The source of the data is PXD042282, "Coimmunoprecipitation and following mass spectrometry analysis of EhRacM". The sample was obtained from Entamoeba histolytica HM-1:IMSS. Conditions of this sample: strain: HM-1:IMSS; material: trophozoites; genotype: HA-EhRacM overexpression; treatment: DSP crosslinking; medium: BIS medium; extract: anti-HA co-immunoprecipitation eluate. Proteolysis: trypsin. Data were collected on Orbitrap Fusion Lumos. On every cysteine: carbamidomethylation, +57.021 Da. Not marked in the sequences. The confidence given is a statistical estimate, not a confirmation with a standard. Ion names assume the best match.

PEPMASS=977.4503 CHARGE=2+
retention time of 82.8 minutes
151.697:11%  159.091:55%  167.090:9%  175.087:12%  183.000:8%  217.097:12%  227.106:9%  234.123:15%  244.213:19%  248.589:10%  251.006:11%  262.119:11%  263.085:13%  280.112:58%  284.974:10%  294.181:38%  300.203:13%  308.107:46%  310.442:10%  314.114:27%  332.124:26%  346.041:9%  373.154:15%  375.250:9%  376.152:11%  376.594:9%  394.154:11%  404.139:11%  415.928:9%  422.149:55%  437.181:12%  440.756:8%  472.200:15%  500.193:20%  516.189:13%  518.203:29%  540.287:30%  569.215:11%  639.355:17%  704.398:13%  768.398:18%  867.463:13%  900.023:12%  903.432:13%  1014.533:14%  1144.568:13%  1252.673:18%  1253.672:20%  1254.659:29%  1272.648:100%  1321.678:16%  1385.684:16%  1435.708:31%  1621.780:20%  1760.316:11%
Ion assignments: 294.181: y2, 540.287: y4, 639.355: y5, 768.398: y6, 867.463: y7, 1014.533: y8, 1385.684: y11, 308.107: b2, 422.149: b3, 569.215: b4, 704.398: y6-CH4SO, 1321.678: y11-CH4SO, 404.139: b3-H2O, 280.112: a2, 394.154: a3, 376.152: EVM(ox) internal
Best match: CFNFEQNFVEVM(ox)VFK
P(correct): 99%
Molecular formula: C90H128N20O25S2
Explained intensity: 35%
Bonds covered: 9 of 14
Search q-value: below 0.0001
Species: Entamoeba histolytica
Measured neutral mass: 1952.886 Da
Order not shown by the fragments: C1-F2, E5-N7, M12-V13, F14-K15